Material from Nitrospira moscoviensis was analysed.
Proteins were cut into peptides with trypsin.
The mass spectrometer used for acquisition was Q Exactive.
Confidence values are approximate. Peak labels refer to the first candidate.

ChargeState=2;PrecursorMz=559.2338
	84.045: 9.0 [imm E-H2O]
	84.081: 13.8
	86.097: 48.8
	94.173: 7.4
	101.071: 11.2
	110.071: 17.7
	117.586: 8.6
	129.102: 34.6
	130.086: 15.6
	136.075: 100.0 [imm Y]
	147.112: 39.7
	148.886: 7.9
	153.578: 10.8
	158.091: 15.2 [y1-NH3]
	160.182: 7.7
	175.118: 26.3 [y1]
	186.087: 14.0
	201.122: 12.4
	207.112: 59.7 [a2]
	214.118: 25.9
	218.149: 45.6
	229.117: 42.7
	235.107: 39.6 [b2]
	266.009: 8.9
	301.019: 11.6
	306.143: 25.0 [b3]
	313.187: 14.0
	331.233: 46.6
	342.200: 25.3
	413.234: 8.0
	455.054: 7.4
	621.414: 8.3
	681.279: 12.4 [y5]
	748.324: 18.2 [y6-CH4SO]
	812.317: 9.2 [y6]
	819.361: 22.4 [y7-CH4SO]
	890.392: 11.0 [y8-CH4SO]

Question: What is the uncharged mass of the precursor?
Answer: Evaluating 2 × (m/z − 1.00728) gives 1116.453 Da.

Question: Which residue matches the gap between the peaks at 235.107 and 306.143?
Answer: Subtraction gives 71.036, which matches the residue mass of alanine (A) (71.037).

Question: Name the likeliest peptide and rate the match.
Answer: YAAMTM[Oxidation]EER
Reliability: probable, 95%